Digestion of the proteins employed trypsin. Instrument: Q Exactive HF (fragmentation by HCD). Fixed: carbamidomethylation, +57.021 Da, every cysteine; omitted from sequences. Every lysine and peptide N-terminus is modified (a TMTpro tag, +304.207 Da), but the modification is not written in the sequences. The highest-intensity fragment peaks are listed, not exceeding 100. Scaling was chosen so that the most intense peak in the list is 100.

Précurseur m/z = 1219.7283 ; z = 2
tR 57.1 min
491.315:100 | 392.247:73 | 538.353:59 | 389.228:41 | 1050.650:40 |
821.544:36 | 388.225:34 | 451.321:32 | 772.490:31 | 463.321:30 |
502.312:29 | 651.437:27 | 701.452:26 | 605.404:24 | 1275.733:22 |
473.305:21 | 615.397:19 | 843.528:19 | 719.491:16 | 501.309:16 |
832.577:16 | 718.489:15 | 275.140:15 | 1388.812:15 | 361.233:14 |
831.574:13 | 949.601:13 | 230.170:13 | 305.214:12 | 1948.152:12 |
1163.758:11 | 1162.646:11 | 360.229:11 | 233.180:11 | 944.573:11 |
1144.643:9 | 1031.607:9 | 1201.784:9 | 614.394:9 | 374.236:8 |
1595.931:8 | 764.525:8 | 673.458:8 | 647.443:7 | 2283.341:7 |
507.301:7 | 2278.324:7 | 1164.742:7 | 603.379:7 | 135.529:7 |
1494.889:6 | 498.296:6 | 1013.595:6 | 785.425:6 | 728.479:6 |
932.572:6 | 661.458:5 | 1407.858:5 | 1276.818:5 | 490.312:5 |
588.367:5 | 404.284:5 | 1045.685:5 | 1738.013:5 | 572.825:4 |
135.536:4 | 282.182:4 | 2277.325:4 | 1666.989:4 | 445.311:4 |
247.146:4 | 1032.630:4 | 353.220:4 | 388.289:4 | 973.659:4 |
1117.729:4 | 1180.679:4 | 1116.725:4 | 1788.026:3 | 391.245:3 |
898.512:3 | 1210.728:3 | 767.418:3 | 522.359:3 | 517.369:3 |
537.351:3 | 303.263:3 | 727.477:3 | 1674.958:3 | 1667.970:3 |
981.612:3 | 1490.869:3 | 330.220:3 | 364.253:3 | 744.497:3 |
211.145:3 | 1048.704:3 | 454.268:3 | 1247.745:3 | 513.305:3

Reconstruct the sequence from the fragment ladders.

The precursor ion (m/z 1219.7283, charge 2+) has a neutral mass of 2437.442 Da.

The y-ion series, read from the C-terminus, with a start of 19.018 (water plus a proton):
y1 451.321: +432.303 = K(+304.21)
y2 538.353: +87.032 = S
y3 651.437: +113.084 = L/I
y4 764.525: +113.088 = L/I
y5 821.544: +57.019 = G
y6 949.601: +128.057 = Q
y7 1050.650: +101.049 = T
y9 1276.818: +226.168 = tentatively L/I + L/I
y10 1407.858: +131.040 = M
y11 1494.889: +87.031 = S
y12 1595.931: +101.042 = T
y14 1738.013: +142.082 = tentatively A + A
y16 1948.152: +210.139 = a gap that may be L/I + P (this step gives no order)
From: last y ion; to: whole peptide (MH+); difference: 490.30 = a gap that may be W, or S + V, after taking off the terminal +304.21 (this step gives no order)

The b ions, taken from the N-terminus, build up from a proton (1.007):
b1 392.247: +391.240 = S with the terminal +304.21
b2 491.315: +99.068 = V
b3 588.367: +97.052 = P
b4 701.452: +113.085 = L/I
b5 772.490: +71.038 = A
b6 843.528: +71.038 = A
b7 944.573: +101.045 = T
b8 1031.607: +87.034 = S
b9 1162.646: +131.039 = M
b10 1275.733: +113.087 = L/I
b11 1388.812: +113.079 = L/I
b? 1674.958: +286.146 = an unresolved gap
b? 1788.026: +113.068 = L/I
The whole peptide (MH+ - H2O) lies 632.41 above the last b ion, matching an unresolved gap

For the matched peptide, SVPLAATSMLITQGLISK, the calculated mass is 2437.448 Da. The ladders do not distinguish L from I.

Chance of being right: 99%
Marked peaks: 451.321 is y1, 538.353 is y2, 651.437 is y3, 764.525 is y4, 821.544 is y5, 949.601 is y6, 1050.650 is y7, 1276.818 is y9, 1407.858 is y10, 1494.889 is y11, 1595.931 is y12, 1666.989 is y13, 1738.013 is y14, 1948.152 is y16, 392.247 is b1, 491.315 is b2, 588.367 is b3, 701.452 is b4, 772.490 is b5, 843.528 is b6, 944.573 is b7, 1031.607 is b8, 1162.646 is b9, 1275.733 is b10, 1388.812 is b11, 1674.958 is b14, 1788.026 is b15, 932.572 is y6-NH3, 1032.630 is y7-H2O, 473.305 is b2-H2O, 1013.595 is b8-H2O, 1144.643 is b9-H2O, 364.253 is a1, 463.321 is a2, 673.458 is a4, 744.497 is a5, 1247.745 is a10, 1210.728 is precursor-H2O++, 211.145 is int. PL, 282.182 is int. PLA, 353.220 is int. PLAA, 454.268 is int. PLAAT, 305.214 is tag ion